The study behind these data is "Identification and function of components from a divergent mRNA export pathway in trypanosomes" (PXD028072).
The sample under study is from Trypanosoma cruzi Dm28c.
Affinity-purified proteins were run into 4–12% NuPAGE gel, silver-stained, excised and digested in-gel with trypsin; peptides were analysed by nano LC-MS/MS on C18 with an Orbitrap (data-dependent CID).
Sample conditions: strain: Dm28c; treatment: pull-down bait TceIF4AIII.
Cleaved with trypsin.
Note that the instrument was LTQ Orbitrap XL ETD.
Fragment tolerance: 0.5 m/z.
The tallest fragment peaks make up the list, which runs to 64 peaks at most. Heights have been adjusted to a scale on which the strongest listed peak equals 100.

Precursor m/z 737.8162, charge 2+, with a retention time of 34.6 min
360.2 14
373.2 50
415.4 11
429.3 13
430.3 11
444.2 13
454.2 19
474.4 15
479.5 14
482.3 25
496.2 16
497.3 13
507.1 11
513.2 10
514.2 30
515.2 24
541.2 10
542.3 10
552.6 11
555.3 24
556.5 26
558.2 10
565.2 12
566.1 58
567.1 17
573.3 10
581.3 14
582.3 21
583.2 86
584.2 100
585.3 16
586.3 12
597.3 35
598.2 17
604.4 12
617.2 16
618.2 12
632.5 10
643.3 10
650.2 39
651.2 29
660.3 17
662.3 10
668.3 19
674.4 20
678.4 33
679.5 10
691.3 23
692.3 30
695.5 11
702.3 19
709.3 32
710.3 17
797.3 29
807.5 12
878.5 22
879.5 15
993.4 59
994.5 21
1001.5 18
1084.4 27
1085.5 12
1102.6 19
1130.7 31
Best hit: [Formyl]-GC[Carbamidomethyl]VHDAEGFTPEK
Estimated confidence: strong, 85%
Cleavages seen: 8 of 12
Organism: Trypanosoma cruzi
Neutral mass: 1473.618 Da
Residues the ladder does not order: C2-V3, G8-F9, P11-K13
Marked peaks:
360.2 14 ?
373.2 50 y3
415.4 11 ?
429.3 13 ?
430.3 11 ?
444.2 13 ?
454.2 19 a4
474.4 15 y4
479.5 14 ?
482.3 25 b4
496.2 16 ?
497.3 13 ?
507.1 11 ?
513.2 10 ?
514.2 30 ?
515.2 24 ?
541.2 10 ?
542.3 10 ?
552.6 11 ?
555.3 24 ?
556.5 26 ?
558.2 10 ?
565.2 12 ?
566.1 58 y10(2+)
567.1 17 ?
573.3 10 ?
581.3 14 ?
582.3 21 ?
583.2 86 ?
584.2 100 ?
585.3 16 ?
586.3 12 ?
597.3 35 b5
598.2 17 b5 iso1
604.4 12 ?
617.2 16 ?
618.2 12 ?
632.5 10 ?
643.3 10 ?
650.2 39 b6-H2O
651.2 29 ?
660.3 17 y6-H2O
662.3 10 ?
668.3 19 b6
674.4 20 ?
678.4 33 y6
679.5 10 y6 iso1
691.3 23 ?
692.3 30 ?
695.5 11 y12(2+)
702.3 19 ?
709.3 32 ?
710.3 17 ?
797.3 29 b7
807.5 12 y7
878.5 22 y8
879.5 15 y8 iso1
993.4 59 y9
994.5 21 y9 iso1
1001.5 18 b9
1084.4 27 b10-H2O
1085.5 12 b10-H2O iso1
1102.6 19 b10
1130.7 31 y10